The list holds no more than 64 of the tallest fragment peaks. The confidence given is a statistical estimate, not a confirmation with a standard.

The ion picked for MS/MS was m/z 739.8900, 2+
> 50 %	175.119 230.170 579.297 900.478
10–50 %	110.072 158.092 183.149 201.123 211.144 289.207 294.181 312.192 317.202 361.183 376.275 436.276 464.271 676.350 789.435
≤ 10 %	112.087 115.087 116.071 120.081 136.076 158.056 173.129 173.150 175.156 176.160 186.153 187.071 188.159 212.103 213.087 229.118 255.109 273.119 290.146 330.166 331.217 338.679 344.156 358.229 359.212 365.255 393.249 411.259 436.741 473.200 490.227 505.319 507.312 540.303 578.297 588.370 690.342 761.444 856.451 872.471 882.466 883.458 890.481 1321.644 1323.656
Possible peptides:
  [TMT6plex]-SFDPITVEADR - 99%
Mods: a TMT 6/10/11-plex tag on the N-terminus
Formula: C62[13C]4H104N15[15N]O22
Calculated monoisotopic mass: 1477.7616 Da
Bonds covered: 10 of 10
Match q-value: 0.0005
Protein's organism: Pisum sativum
Precursor neutral mass: 1477.765 Da
Stretches of unproven order: none
Assigned peaks: {"Imm-R-NH3": 112.087, "Imm-F": 120.081, "y1-NH3": 158.092, "int(TV-CO)": 173.129, "y1": 175.119, "int(PI-CO)": 183.149, "int(AD)": 187.071, "int(TV)": 201.123, "int(PI)": 211.144, "int(DP)": 213.087, "int(VE)": 229.118, "whole tag": 230.170, "y2-NH3": 273.119, "a1": 289.207, "y2": 290.146, "int(PIT-H2O)": 294.181, "int(PIT)": 312.192, "b1": 317.202, "int(TVE)": 330.166, "y3-NH3": 344.156, "y3": 361.183, "int(PITV)": 411.259, "a2": 436.276, "b2": 464.271, "y4-NH3": 473.200, "y4": 490.227, "int(PITVE)": 540.303, "b3": 579.297, "b4": 676.350, "y6": 690.342, "a5": 761.444, "b5": 789.435, "b6-H2O": 872.471, "y8-H2O": 882.466, "y8-NH3": 883.458, "b6": 890.481, "y8": 900.478}

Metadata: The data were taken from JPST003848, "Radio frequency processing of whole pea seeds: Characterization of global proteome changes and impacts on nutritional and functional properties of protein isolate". The biological source of the sample is Lathyrus oleraceus subsp. oleraceus. The sample: material: seed protein isolate. For digestion, trypsin was used. Instrument: Q Exactive; fragmentation: HCD.